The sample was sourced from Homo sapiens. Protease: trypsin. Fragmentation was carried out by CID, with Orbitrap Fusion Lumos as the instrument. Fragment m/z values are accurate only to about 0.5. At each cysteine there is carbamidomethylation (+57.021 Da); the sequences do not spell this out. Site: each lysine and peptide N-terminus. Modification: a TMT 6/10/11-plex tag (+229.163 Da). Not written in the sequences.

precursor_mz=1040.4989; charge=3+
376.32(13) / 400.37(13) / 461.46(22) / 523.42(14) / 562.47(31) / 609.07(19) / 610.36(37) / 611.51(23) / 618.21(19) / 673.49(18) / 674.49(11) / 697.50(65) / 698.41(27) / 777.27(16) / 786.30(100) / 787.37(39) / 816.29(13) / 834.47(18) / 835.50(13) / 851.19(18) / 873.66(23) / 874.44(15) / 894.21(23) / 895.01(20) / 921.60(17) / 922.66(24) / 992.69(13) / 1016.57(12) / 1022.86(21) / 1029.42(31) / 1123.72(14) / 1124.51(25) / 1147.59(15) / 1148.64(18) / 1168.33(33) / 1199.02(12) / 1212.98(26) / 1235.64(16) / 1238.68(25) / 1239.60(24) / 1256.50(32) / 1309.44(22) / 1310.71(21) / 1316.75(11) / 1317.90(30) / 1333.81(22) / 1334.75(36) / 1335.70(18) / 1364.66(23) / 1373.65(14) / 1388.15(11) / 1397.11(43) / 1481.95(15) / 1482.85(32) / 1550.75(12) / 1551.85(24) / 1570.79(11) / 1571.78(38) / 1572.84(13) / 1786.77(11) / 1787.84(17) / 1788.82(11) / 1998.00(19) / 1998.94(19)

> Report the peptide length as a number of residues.
Length: 25 residues.

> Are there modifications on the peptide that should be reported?
No, there is none to report.

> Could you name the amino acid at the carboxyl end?
K = lysine.

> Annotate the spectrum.
y1 376.32; b2 400.37; y6++ 461.46; y2 523.42; y8++ 562.47; y3 610.36; b4 673.49; y4 697.50; y4 isotope 698.41; y13++ or b5 786.30; y5 834.47; b6 873.66; y15++ 894.21; y6 921.60; y8 1123.72; b8 1147.59; y9 1238.68; y9 isotope 1239.60; y10 1309.44; b10-NH3 1316.75; b10 1333.81; y13 1570.79; y15 1786.77

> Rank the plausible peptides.
VASWLSCNSVSEGGFADSDSHSSFK (high)

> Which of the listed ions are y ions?
y1, y2, y3, y4, y5, y6, y8, y9, y10, y13 and y15.

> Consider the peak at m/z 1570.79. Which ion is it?
At m/z 1570.79: y13, corresponding to the last 13 residues (GGFADSDSHSSFK), charge 1+.

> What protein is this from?
Histone-lysine N-methyltransferase SETDB1 (SETDB1, Q15047), residues 981 to 1005.